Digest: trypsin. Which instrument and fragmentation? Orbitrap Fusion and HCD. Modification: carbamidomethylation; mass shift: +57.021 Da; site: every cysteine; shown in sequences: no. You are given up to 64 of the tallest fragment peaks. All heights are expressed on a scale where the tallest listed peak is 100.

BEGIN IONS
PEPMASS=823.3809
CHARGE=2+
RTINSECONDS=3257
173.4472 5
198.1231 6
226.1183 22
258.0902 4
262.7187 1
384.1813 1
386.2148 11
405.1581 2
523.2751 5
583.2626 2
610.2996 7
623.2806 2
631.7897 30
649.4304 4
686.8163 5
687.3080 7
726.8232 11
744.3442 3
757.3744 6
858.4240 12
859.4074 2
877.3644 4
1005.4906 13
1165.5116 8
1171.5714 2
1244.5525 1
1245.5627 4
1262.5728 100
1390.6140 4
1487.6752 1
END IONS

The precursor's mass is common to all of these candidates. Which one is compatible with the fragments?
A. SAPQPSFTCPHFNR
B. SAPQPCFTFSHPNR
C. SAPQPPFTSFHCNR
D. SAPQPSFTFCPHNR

B (SAPQPCFTFSHPNR). Match counts for b and y ions: 8 for A, 14 for B, 8 for C and 9 for D.

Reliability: confident
Ion assignments: 386.2148: y3, 523.2751: y4, 610.2996: y5, 757.3744: y6, 858.4240: y7, 1005.4906: y8, 1165.5116: y9, 583.2626: y9^2, 1262.5728: y10, 631.7897: y10^2, 1390.6140: y11, 1487.6752: y12, 744.3442: y12^2, 384.1813: b4, 1244.5525: y10-H2O, 1245.5627: y10-NH3, 623.2806: y10-NH3^2, 686.8163: y11-H2O^2, 687.3080: y11-NH3^2, 198.1231: PQ-CO internal, 226.1183: PQ internal, 258.0902: PC internal, 405.1581: PCF internal